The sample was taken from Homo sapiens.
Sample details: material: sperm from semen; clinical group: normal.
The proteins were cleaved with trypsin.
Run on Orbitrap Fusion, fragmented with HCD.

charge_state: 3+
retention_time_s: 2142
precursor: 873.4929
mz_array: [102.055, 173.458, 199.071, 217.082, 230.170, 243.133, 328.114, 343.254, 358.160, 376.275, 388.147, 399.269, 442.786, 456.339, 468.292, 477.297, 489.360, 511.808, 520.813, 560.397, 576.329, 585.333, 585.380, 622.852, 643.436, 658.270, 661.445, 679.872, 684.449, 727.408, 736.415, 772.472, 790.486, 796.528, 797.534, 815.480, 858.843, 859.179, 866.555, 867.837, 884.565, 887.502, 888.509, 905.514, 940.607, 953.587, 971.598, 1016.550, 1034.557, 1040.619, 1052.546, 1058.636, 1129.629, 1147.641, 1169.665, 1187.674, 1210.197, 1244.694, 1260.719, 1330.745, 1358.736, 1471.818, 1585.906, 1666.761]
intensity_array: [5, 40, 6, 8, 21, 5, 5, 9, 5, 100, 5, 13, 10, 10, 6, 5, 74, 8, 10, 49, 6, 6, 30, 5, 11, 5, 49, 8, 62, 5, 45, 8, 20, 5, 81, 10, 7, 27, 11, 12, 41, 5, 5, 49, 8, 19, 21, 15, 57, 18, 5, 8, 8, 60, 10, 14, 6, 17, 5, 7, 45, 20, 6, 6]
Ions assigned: 376.28 is y1 +K(+229.16), 489.36 is y2 +I, 560.40 is y3 +A, 661.45 is y4 +T, 790.49 is y5 +E, 905.51 is y6 +D, 1034.56 is y7 +E, 1147.64 is y8 +L, 1260.72 is y9 +I, 343.25 is b1 +(+229.16)-I, 456.34 is b2 +L, 585.38 is b3 +E, 684.45 is b4 +V, 797.53 is b5 +L, 884.57 is b6 +S, 971.60 is b7 +S, 1058.64 is b8 +S, 1187.67 is b9 +E, 1244.69 is b10 +G, 1358.74 is b11 +N, 1471.82 is b12 +I, 643.44 is y4-H2O, 772.47 is y5-H2O, 887.50 is y6-H2O, 1016.55 is y7-H2O, 1129.63 is y8-H2O, 866.56 is b6-H2O, 953.59 is b7-H2O, 1040.62 is b8-H2O, 1169.67 is b9-H2O, 1330.75 is a11, 199.07 is internal SE-H2O, 217.08 is internal SE, 243.13 is internal LE, 358.16 is internal LED, 388.15 is internal SEGN, 102.06 is imm. E, 230.17 is whole tag, 888.51 is y6-H2O M+1
Interpretation: (+229.16)-ILEVLSSSEGNILEDETAIK(+229.16)
Chance of being right: 99%
Modifications: a TMT 6/10/11-plex tag on the N-terminus and a TMT 6/10/11-plex tag on K20
Chemical formula: C109[13C]8H198N24[15N]2O40
Calculated monoisotopic mass: 2617.4468 Da
Precursor error: +3.9 ppm
Explained intensity: 79%
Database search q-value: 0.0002
Protein: Dynein axonemal heavy chain 7 (DNAH7, Q8WXX0)
Species: Homo sapiens
Measured neutral mass: 2617.457 Da
Order not fixed by the main ion series: none